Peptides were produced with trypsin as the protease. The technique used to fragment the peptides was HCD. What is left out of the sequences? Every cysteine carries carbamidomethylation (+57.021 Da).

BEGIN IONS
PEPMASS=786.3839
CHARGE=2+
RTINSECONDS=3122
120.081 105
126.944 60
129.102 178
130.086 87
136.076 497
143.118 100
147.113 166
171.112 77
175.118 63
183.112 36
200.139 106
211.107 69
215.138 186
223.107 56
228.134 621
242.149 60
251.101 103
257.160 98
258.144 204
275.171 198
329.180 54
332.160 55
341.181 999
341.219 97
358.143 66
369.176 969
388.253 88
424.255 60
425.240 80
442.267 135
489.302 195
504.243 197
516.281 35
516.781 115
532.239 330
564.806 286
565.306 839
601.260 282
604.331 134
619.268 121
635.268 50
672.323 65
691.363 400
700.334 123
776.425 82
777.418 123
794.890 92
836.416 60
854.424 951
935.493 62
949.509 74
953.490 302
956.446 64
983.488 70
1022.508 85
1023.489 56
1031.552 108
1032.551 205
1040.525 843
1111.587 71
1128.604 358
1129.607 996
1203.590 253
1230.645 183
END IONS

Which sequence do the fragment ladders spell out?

At charge 2+, a precursor m/z of 786.3839 gives a neutral mass of 1570.753 Da.

y ladder (C-terminus first), start = water + proton (19.018):
y1 147.113: +128.095 = K
y2 275.171: +128.058 = Q
y3 388.253: +113.082 = L/I
y4 489.302: +101.049 = T
y5 604.331: +115.029 = D
y6 691.363: +87.032 = S
y7 854.424: +163.061 = Y
y8 953.490: +99.066 = V
y9 1040.525: +87.035 = S
y10 1203.590: +163.065 = Y
From the final y ion to the full peptide (MH+): 368.17 = residues left unassigned

Reading the b ions from the N-terminus, with a proton (1.007) as the start:
b 369.176: +368.169 = residues left unassigned
b 532.239: +163.063 = Y
b 619.268: +87.029 = S

Reading, N- to C-terminus: (368.169 Da)YSVYSDTLQK (unresolved stretches are given as masses). L = Leu or Ile.

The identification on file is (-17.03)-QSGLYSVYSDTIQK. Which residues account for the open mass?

368.169 = (-17.03)-QSGL (calculated 368.170)
Whole peptide: calculated 1570.752 Da, measured 1570.753.

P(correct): 0.99
Fragment annotation: 341.181 a4, 369.176 b4, 854.424 y7, 1040.525 y9, 136.076 immonium Y, 691.363 y6, 532.239 b5, 953.490 y8, 601.260 b6-H2O, 1203.590 y10, 258.144 y2-NH3, 275.171 y2, 504.243 a5, 489.302 y4, 215.138 int. TI, 129.102 y1-H2O, 147.113 y1, 604.331 y5, 700.334 b7-H2O, 619.268 b6, 251.101 int. YS, 143.118 int. GL-CO, 257.160 y2-H2O, 388.253 y3, 130.086 y1-NH3, 1022.508 y9-H2O, 171.112 int. GL, 935.493 y8-H2O, 836.416 y7-H2O, 242.149 int. IQ, 223.107 int. YS-CO, 1023.489 y9-NH3
Likely interfering peptide: LNITPPASPVFGASAK, charge 2, m/z 785.44; its peaks: 228.134 b2, 341.219 b3, 442.267 b4, 776.425 y8, 1031.552 y11, 1128.604 y12